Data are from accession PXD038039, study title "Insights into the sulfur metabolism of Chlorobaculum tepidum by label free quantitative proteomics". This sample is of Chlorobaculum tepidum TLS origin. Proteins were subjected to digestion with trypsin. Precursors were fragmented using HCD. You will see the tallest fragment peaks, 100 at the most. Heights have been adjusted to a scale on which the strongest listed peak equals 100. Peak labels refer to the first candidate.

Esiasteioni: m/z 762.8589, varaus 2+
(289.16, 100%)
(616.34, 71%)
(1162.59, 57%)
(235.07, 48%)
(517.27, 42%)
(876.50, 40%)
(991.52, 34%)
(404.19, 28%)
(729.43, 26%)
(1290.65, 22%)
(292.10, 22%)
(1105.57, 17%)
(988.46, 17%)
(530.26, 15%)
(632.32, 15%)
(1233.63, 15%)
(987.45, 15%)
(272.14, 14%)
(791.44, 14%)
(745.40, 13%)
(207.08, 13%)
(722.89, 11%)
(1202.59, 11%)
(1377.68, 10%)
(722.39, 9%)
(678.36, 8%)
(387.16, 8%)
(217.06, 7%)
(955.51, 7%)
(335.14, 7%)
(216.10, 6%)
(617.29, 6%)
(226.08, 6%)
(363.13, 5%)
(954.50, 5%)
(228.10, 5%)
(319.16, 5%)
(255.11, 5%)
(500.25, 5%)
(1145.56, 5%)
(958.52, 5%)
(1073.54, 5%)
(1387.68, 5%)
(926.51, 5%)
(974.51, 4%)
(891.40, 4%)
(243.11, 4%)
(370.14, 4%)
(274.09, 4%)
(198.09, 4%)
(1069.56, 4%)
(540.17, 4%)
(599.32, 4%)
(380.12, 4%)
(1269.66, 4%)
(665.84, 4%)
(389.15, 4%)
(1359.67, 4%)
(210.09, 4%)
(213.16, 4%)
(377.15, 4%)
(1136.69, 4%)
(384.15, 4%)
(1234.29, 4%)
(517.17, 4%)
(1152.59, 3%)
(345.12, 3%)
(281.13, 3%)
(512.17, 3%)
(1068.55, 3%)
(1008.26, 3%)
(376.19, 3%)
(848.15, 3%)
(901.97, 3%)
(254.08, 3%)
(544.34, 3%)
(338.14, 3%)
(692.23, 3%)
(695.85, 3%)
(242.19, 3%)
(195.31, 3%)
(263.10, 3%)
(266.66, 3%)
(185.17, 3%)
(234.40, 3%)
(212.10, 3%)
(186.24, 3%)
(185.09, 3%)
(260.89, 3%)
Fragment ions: 289.16 y2 | 404.19 y3 | 517.27 y4 | 616.34 y5 | 729.43 y6 | 876.50 y7 | 991.52 y8 | 1105.57 y9 | 1162.59 y10 | 1233.63 y11 | 1290.65 y12 | 1377.68 y13 | 235.07 b2 | 292.10 b3 | 363.13 b4 | 272.14 y2-NH3 | 387.16 y3-NH3 | 500.25 y4-NH3 | 599.32 y5-NH3 | 1145.56 y10-NH3 | 1359.67 y13-H2O | 217.06 b2-H2O | 228.10 b3-CH4SO | 274.09 b3-H2O | 345.12 b4-H2O | 517.17 b6-NH3 | 207.08 a2 | 335.14 a4 | 185.17 IV-CO internal | 198.09 SGA-H2O internal | 213.16 IV internal | 216.10 SGA internal | 243.11 AGN internal | 263.10 DF internal | 376.19 DFI internal | 377.15 NDF internal
Peptide matches:
- M[Oxidation]SGAGNDFIVIDNR	0.99
Molecular formula: C63H101N19O23S
Theoretical neutral mass: 1523.7038 Da
Error: -0.4 ppm
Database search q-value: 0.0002
From protein: Diaminopimelate epimerase (dapF, Q8KAX9)
Protein positions: 1-14
Taxon: Chlorobaculum tepidum